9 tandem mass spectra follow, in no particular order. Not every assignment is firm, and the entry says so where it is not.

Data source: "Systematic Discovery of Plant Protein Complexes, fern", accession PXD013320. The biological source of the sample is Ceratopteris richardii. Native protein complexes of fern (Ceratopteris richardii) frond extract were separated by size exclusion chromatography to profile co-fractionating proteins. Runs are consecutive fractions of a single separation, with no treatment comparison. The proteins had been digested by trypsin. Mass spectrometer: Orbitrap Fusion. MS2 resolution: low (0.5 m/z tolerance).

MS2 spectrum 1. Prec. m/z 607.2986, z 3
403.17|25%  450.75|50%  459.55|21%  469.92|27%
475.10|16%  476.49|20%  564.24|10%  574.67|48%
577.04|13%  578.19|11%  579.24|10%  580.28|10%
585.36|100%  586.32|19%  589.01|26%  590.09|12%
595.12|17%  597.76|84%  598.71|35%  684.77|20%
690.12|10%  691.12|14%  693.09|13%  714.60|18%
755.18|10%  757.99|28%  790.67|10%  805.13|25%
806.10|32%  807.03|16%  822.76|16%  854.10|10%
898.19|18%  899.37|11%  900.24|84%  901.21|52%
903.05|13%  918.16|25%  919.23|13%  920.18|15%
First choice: RDM[Oxidation]SANNIPIKEEER at M+2
Certainty: 0.98
What each peak is: 403.17 b7^2, 450.75 y7^2, 459.55 b8^2, 564.24 y9^2, 577.04 b5, 690.12 y5, 691.12 b6, 693.09 b12^2, 757.99 b13^2, 805.13 b7, 900.24 y7, 901.21 y7 iso1, 918.16 b8, 919.23 b8 iso1

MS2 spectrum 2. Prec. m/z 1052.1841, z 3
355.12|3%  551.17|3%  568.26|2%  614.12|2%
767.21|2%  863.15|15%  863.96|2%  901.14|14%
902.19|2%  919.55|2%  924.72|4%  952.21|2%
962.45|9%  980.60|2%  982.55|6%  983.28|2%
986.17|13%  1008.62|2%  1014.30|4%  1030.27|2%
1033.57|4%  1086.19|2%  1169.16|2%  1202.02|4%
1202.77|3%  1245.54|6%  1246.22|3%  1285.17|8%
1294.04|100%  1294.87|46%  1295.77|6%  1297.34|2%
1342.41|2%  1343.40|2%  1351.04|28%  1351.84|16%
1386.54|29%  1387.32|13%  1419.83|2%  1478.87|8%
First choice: VVAIANPSN[Ammonia-loss]GPSTSQQSDYVAAISSLHSASGR
Certainty: 0.30
Could also be: none of these 0.70
What each peak is: 551.17 b6-NH3, 568.26 b6, 614.12 y6, 863.15 y26^3, 901.14 y9 or y27^3, 924.72 y28^3, 962.45 y29^3, 982.55 y19^2, 986.17 y30^3, 1014.30 y10, 1202.02 y24^2, 1245.54 y25^2, 1285.17 y26-H2O^2, 1294.04 y26^2, 1351.04 y27^2, 1386.54 y28^2, 1478.87 y30^2

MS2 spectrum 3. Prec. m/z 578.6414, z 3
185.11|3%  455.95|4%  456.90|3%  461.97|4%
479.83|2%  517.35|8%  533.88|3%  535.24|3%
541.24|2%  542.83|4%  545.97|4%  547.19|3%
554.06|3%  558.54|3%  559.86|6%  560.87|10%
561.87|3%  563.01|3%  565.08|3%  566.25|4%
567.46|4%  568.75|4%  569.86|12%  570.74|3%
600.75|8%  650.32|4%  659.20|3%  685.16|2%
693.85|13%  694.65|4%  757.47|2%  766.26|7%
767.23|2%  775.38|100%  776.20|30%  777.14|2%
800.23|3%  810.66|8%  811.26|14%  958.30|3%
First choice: LAYSVIEGELLN[Deamidated]HFK
Certainty: 0.90
What each peak is: 185.11 b2, 479.83 y8^2, 517.35 y13^3, 545.97 y4, 600.75 y10^2, 650.32 y11^2, 659.20 y5, 693.85 y12^2, 775.38 y13^2, 811.26 y14^2, 958.30 y8

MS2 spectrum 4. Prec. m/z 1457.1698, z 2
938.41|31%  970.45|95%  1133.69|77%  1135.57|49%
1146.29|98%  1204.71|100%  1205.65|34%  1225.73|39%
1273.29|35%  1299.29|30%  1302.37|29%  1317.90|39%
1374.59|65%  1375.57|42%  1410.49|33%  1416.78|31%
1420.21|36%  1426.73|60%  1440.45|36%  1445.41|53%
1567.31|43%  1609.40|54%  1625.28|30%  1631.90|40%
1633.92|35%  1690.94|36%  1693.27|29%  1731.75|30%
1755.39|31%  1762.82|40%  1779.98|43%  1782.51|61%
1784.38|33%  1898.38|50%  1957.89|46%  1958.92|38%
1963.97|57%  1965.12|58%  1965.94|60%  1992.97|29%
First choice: YWITFDEPNDWAGLAYSTNQNPPGR at M+1
Certainty: 0.90
What each peak is: 970.45 y9, 1133.69 y10, 1204.71 y11, 1205.65 y11 iso1, 1225.73 y22^2, 1317.90 y12, 1374.59 y13, 1375.57 y13 iso1, 1631.90 y15, 1779.98 b15, 1957.89 y18, 1958.92 y18 iso1

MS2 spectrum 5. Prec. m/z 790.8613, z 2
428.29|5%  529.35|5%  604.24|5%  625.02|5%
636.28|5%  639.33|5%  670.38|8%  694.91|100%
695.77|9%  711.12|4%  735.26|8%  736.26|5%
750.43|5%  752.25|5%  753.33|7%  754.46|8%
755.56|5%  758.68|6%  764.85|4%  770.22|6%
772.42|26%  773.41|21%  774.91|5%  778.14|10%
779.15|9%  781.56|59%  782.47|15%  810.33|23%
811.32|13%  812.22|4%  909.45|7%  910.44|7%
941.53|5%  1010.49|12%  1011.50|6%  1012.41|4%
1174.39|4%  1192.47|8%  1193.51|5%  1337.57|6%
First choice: QDYYTVGNFM[Oxidation]TPK at M+1
Certainty: 0.85
Could also be: none of these 0.15
What each peak is: 639.33 y5, 735.26 y6-H2O, 752.25 b6-H2O, 770.22 b6, 781.56 parent-H2O^2, 810.33 y7, 811.32 y7 iso1, 909.45 y8, 1010.49 y9, 1011.50 y9 iso1

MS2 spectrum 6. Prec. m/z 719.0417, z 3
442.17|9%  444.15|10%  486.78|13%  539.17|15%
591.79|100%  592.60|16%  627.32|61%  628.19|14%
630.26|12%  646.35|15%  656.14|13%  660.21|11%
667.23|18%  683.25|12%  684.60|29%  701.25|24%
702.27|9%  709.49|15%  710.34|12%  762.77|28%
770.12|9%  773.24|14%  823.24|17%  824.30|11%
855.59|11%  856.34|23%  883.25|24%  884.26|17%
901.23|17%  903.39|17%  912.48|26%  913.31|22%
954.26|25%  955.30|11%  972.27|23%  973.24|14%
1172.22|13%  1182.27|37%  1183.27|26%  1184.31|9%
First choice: SSGVISVASIAPFDGVQTQYK at M+1
Certainty: 0.90
What each peak is: 442.17 b10-H2O^2, 444.15 b5, 486.78 b11^2, 539.17 y4, 591.79 y10^2, 627.32 y11^2, 630.26 b7, 667.23 y5, 683.25 b8-H2O, 701.25 b8, 702.27 b8 iso1, 762.77 y14^2, 823.24 y7, 824.30 y7 iso1, 901.23 b10, 912.48 y17^2, 972.27 b11, 973.24 b11 iso1, 1182.27 y10, 1183.27 y10 iso1

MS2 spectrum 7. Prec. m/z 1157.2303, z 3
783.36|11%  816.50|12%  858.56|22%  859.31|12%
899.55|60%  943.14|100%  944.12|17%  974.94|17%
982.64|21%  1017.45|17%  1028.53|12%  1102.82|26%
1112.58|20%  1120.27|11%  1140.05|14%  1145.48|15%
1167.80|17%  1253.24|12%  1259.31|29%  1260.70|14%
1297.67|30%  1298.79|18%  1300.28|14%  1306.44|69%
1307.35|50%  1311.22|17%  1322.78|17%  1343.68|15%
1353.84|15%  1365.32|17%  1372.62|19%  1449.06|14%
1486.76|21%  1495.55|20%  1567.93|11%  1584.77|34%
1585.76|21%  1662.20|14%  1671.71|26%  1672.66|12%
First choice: WDEGELQPFGALQLSPSAGILNYGQGIFEGM[Oxidation]K at M+1
Certainty: 0.85
Could also be: none of these 0.15
What each peak is: 858.56 b7, 899.55 y17^2, 943.14 y18^2, 982.64 y9, 1120.27 y21^2, 1145.48 y10, 1306.44 y25^2, 1343.68 b12, 1365.32 b26^2, 1372.62 y12, 1495.55 b28^2, 1584.77 b14 or y30^2, 1662.20 b31^2, 1671.71 b15, 1672.66 b15 iso1

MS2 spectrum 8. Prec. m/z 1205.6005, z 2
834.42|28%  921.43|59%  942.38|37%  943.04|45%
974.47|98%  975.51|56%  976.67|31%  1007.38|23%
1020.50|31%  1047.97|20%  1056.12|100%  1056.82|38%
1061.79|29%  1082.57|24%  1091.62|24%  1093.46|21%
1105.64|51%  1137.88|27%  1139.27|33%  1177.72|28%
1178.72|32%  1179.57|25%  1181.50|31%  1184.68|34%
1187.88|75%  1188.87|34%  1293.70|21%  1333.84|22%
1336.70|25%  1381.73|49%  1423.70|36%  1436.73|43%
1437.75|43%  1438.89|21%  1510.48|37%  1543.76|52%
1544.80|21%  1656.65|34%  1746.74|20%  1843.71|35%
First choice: TVVPDELLYSDGFPVINDFNR
Certainty: 0.90
What each peak is: 974.47 y8, 975.51 y8 iso1, 1007.38 y17^2, 1056.12 y18^2, 1105.64 y19^2, 1178.72 y10, 1179.57 y10 iso1, 1293.70 y11, 1436.73 b13, 1437.75 b13 iso1, 1543.76 y13, 1544.80 y13 iso1, 1656.65 y14

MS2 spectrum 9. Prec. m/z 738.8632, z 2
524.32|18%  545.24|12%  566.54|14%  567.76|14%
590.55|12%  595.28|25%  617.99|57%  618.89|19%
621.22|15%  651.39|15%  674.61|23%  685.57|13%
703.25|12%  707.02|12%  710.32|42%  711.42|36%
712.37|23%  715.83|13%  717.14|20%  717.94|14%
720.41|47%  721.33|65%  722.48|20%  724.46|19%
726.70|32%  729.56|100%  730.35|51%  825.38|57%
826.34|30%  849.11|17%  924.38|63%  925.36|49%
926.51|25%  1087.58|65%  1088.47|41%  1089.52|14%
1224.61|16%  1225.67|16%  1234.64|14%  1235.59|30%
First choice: AGIFYVDDEYKR at M+1
Certainty: 0.99
What each peak is: 524.32 a5, 595.28 y4, 617.99 y9^2, 651.39 b6 or b11^2, 710.32 y5, 729.56 parent-H2O^2, 825.38 y6, 826.34 y6 iso1, 924.38 y7, 1087.58 y8, 1088.47 y8 iso1, 1234.64 y9